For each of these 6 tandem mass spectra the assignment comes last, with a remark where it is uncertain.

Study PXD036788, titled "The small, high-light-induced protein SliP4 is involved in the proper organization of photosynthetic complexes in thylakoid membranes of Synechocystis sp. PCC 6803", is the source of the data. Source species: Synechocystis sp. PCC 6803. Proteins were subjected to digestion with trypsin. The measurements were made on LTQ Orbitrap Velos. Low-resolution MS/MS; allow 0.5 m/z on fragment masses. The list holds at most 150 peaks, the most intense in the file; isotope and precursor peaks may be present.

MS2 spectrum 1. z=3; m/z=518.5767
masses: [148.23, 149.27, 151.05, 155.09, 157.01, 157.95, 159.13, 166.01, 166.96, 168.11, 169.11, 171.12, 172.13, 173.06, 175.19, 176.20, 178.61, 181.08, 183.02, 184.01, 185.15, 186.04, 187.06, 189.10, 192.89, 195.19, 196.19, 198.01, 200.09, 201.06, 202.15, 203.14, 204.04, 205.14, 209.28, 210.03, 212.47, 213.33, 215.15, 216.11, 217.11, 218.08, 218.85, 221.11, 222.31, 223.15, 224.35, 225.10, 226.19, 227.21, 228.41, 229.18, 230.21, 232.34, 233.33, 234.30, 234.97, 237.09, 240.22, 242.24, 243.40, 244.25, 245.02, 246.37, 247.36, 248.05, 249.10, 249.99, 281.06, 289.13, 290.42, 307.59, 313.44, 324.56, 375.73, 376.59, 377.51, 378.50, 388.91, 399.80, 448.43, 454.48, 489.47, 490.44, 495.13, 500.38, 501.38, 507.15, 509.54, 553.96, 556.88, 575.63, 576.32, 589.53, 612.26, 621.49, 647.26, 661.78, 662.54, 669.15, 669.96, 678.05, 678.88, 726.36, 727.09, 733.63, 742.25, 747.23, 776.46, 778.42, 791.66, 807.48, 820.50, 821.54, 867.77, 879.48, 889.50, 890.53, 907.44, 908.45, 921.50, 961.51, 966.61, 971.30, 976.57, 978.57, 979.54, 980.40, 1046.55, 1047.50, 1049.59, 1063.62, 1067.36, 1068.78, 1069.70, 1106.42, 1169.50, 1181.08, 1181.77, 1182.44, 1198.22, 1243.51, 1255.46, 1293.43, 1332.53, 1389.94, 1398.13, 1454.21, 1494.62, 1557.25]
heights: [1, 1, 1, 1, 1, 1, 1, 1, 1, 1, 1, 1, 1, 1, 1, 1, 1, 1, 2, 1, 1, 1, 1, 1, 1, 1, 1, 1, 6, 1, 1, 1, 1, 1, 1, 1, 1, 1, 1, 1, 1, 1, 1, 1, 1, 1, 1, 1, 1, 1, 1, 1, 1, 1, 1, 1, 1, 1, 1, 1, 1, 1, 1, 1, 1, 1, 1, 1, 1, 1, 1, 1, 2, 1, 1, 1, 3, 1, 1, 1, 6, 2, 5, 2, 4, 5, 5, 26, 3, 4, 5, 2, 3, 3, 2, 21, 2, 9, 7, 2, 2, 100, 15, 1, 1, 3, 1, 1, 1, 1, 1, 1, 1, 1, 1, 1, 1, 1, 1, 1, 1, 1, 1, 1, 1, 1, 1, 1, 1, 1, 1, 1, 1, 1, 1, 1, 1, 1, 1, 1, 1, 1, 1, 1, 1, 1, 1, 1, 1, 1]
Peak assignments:
  200.09 b(2)
  313.44 b(3)
  377.51 y(3)
  378.50 y(3) 13C
  448.43 y(4)
  553.96 b(10)^2+
  576.32 y(5)
  589.53 b(11)^2+
  621.49 y(11)^2+
  669.15 y(12)-H2O^2+
  678.05 y(12)^2+
Leading candidate: AQLENSLEAQASDR with a sodium ion in place of a proton (+21.982 Da) (unlocalised)
P(correct): 40%

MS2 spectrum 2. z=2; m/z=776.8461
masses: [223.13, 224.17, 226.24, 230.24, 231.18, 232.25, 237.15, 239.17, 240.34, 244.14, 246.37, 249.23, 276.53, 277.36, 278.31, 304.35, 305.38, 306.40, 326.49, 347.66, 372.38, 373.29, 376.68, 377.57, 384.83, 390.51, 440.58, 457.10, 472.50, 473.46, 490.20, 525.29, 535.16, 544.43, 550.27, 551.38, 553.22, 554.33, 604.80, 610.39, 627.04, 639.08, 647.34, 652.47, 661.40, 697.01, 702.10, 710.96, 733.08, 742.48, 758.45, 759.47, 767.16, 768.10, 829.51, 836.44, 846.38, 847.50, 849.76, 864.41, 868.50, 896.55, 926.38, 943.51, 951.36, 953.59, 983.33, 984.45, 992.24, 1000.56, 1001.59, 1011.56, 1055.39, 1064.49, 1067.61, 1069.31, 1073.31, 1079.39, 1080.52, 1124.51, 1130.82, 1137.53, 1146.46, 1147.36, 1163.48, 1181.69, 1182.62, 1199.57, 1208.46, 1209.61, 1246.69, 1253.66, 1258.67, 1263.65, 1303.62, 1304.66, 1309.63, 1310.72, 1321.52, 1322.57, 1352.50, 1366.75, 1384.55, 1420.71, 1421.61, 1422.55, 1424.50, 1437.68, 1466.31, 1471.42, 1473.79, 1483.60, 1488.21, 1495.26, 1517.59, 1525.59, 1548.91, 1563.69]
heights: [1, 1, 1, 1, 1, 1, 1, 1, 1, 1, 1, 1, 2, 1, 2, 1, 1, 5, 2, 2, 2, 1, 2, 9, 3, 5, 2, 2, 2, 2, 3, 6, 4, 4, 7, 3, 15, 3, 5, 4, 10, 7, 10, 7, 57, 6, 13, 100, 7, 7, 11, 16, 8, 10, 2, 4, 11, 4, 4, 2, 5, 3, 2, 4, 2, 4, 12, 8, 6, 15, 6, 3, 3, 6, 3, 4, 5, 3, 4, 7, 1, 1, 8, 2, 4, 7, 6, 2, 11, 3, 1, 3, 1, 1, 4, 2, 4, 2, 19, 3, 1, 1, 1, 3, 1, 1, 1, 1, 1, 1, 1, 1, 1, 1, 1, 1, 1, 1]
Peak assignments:
  525.29 a(4)
  535.16 b(4)-H2O
  553.22 b(4)
  554.33 b(4) 13C
  768.10 precursor-H2O^2+
  836.44 b(7)
  846.38 y(7)
  847.50 y(7) 13C
  943.51 y(8)
  983.33 y(9)-NH3
  984.45 y(9)-NH3 13C
  1000.56 y(9)
  1001.59 y(9) 13C
  1079.39 b(9)
  1146.46 y(10)-NH3
  1147.36 y(10)-NH3 13C
  1163.48 y(10)
  1208.46 b(10)
  1209.61 b(10) 13C
  1303.62 b(11)-H2O
  1304.66 b(11)-H2O 13C
  1321.52 b(11)
  1322.57 b(11) 13C
  1420.71 b(12)
  1421.61 b(12) 13C
Leading candidate: EM[Oxidation]LYGPENEELVN
P(correct): 99%

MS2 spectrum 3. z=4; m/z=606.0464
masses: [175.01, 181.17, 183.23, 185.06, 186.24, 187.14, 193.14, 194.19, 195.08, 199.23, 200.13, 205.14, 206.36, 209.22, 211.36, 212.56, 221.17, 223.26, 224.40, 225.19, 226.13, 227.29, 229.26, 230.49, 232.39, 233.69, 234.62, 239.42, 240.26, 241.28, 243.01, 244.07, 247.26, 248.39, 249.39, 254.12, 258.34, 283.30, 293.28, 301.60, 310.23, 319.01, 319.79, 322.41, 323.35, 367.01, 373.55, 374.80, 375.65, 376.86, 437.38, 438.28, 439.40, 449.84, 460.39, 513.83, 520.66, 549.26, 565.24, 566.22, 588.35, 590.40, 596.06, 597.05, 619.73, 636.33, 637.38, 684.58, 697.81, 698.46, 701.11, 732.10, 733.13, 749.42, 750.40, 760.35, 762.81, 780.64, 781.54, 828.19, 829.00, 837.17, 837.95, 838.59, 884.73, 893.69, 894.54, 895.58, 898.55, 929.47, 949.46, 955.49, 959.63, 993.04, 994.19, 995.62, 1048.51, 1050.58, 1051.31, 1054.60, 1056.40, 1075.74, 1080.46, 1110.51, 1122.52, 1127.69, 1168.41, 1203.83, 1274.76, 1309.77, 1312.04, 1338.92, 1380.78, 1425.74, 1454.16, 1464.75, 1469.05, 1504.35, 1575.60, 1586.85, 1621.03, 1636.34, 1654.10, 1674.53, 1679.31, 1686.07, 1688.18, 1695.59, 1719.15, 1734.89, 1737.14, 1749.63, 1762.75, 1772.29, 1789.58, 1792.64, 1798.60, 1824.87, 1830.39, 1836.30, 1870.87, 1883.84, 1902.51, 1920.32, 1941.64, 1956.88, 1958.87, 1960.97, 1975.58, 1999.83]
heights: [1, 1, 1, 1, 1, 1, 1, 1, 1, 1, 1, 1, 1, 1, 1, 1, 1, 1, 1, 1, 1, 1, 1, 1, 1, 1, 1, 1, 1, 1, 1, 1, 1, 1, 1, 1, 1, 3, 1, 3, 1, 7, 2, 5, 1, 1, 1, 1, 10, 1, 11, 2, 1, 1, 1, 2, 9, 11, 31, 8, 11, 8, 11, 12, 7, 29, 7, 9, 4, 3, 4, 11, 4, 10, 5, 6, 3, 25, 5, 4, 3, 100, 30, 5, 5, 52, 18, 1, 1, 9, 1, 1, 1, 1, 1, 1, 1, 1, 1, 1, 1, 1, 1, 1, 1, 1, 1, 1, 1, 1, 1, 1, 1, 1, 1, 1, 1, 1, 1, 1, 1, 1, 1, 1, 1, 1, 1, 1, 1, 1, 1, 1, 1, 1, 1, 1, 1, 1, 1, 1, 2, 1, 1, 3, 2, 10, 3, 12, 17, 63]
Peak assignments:
  283.30 y(4)^2+
  319.01 y(5)^2+
  322.41 y(2)
  375.65 y(6)^2+
  437.38 y(3)
  438.28 y(3) 13C
  520.66 b(16)^3+
  565.24 y(4)
  566.22 y(4) 13C
  597.05 b(13)-H2O^2+
  619.73 b(19)^3+
  636.33 y(5)
  637.38 y(5) 13C
  684.58 y(12)^2+
  697.81 y(19)^3+
  732.10 b(15)^2+
  749.42 y(6)
  750.40 y(6) 13C
  762.81 y(14)^2+
  780.64 b(16)^2+
  828.19 b(17)-H2O^2+
  837.17 b(17)^2+
  884.73 b(18)-H2O^2+
  893.69 b(18)^2+
  1960.97 y(18)-NH3
Leading candidate: SGSVIHGMEGVVGHDPILAQDM[Oxidation]R
P(correct): 99%

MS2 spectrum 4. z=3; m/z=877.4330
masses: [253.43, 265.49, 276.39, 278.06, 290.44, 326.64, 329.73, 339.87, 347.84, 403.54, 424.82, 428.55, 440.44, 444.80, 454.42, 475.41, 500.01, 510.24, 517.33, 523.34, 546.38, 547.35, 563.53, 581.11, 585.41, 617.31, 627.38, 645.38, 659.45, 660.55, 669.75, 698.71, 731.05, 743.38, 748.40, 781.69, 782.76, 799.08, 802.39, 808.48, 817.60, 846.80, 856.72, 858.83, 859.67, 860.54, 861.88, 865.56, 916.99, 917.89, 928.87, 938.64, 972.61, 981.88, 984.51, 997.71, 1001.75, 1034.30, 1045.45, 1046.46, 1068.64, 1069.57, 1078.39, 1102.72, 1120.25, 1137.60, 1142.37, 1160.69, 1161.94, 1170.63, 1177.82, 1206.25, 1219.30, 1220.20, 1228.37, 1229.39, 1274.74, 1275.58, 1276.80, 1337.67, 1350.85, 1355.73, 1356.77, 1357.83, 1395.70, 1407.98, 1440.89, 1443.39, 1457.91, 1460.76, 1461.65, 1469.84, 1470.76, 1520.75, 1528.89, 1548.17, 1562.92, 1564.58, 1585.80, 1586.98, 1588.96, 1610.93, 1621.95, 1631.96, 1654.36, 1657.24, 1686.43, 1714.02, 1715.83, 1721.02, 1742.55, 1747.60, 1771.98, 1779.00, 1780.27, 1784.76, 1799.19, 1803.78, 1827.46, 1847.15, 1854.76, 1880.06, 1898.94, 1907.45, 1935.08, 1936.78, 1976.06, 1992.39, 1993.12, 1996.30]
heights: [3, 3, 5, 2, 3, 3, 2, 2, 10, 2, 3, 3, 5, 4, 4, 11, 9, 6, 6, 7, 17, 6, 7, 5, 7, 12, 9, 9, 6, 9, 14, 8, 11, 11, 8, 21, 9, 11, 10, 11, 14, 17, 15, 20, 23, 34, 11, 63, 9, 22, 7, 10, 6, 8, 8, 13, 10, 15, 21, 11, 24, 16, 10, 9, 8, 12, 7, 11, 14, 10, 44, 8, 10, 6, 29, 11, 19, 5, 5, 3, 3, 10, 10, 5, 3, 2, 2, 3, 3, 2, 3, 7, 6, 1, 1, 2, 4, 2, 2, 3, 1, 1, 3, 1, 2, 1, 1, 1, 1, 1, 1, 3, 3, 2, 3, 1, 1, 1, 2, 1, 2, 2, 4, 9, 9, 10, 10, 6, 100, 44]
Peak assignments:
  276.39 y(2)
  475.41 y(4)
  510.24 b(5)-H2O
  523.34 y(10)^2+
  546.38 y(5)
  547.35 y(5) 13C
  581.11 y(11)^2+
  627.38 b(6)
  659.45 y(6)
  731.05 y(13)^2+
  781.69 y(14)^2+
  997.71 b(9)
  1068.64 b(10)
  1069.57 b(10) 13C
  1078.39 b(20)^2+
  1137.60 y(21)^2+
  1142.37 b(21)^2+
  1160.69 y(11)
  1177.82 b(22)^2+
  1219.30 b(23)-H2O^2+
  1228.37 b(23)^2+
  1274.74 y(12)
  1275.58 y(12) 13C
  1337.67 b(12)-H2O
  1355.73 b(12)
  1460.76 y(13)
  1469.84 b(13)
  1470.76 b(13) 13C
Leading candidate: QQVDGVEQLATWNDPTSTLAQATR as its M+1 isotope
P(correct): 95%

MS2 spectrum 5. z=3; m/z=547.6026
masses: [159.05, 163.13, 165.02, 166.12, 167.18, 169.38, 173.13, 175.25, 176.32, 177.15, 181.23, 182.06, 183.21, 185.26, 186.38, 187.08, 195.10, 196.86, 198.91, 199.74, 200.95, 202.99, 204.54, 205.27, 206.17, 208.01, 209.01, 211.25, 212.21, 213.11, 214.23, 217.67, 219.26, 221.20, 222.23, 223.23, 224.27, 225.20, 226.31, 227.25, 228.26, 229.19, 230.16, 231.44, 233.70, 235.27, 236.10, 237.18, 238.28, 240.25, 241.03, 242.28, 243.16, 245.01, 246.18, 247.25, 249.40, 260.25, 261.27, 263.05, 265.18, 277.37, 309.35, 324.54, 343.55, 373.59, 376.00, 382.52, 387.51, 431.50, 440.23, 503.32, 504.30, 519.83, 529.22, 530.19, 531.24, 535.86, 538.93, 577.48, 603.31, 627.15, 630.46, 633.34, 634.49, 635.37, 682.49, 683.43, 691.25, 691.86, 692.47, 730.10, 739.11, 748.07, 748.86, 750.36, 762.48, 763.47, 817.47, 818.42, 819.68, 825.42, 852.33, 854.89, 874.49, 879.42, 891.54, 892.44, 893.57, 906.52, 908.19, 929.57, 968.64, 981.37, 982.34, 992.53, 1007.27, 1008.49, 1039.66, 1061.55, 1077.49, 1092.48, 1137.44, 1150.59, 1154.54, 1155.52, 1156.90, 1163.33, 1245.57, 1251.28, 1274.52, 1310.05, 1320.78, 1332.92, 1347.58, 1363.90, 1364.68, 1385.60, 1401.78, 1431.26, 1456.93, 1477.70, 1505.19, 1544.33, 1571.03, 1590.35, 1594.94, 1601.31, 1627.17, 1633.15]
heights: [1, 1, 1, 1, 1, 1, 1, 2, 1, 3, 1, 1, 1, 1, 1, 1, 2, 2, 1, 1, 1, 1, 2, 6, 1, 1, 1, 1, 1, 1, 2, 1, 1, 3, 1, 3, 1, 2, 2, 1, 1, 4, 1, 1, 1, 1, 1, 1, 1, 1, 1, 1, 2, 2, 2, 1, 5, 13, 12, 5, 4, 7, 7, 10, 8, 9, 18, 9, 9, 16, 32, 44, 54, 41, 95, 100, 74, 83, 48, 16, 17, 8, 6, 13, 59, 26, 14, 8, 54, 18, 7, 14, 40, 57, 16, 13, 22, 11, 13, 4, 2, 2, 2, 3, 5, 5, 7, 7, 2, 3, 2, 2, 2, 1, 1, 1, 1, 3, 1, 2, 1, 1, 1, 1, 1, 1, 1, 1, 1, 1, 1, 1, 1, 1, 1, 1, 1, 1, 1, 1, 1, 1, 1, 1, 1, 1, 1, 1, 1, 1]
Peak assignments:
  260.25 y(2)
  373.59 y(3) or y(6)-NH3^2+
  376.00 b(6)^2+
  431.50 b(7)-H2O^2+
  440.23 b(7)^2+
  504.30 b(8)^2+
  519.83 y(8)^2+
  577.48 y(9)^2+
  603.31 b(5)
  634.49 y(5)
  635.37 y(5) 13C
  682.49 b(11)-H2O^2+
  691.25 b(11)^2+
  739.11 b(12)-H2O^2+
  748.07 b(12)^2+
  750.36 b(6)
  762.48 y(6)
  763.47 y(6) 13C
  874.49 y(7)-NH3
  879.42 b(7)
  891.54 y(7)
Leading candidate: RETTDM[Oxidation]EQFNLLK
P(correct): 99%

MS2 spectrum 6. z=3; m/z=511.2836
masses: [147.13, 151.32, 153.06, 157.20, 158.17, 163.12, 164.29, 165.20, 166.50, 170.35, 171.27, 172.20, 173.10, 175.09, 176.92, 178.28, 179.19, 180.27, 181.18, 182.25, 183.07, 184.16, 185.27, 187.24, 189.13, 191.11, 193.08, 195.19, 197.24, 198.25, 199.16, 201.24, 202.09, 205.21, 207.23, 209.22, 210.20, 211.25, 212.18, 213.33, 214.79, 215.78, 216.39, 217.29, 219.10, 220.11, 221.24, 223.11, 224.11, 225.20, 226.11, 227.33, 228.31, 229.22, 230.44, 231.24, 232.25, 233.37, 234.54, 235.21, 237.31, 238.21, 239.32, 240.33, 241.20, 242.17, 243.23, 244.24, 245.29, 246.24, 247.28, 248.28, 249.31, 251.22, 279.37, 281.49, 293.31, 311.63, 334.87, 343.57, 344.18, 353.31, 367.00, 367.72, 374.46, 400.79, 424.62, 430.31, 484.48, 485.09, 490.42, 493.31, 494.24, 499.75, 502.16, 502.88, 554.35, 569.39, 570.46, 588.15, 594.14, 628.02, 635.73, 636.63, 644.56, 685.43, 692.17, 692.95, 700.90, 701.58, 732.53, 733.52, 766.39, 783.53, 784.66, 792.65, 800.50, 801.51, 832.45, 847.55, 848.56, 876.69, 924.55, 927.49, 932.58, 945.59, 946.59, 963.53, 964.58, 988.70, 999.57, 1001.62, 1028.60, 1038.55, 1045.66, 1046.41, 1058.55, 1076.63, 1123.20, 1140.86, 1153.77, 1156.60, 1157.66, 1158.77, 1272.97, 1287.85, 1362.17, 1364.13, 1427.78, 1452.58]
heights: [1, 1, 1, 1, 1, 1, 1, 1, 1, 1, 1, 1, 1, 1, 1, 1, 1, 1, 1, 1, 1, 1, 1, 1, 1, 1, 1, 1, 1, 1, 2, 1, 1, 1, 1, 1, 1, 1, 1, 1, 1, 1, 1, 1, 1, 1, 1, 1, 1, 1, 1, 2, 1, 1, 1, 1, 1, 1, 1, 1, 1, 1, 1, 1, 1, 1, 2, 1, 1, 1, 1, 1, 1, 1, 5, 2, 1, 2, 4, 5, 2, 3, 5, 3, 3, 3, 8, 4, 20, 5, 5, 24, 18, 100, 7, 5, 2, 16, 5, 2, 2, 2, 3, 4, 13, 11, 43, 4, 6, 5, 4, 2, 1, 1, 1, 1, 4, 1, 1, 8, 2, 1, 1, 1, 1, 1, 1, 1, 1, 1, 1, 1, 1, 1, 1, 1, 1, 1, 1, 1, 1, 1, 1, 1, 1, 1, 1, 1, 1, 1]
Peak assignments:
  227.33 b(2)
  367.00 b(6)^2+
  569.39 b(5)
  628.02 b(11)-H2O^2+
  644.56 y(11)-H2O^2+
  685.43 y(6)
  692.17 b(12)-H2O^2+
  732.53 b(6)
  733.52 b(6) 13C
  800.50 y(7)
  801.51 y(7) 13C
  847.55 b(7)
  848.56 b(7) 13C
Leading candidate: LITQIYDPTINQL
P(correct): 90%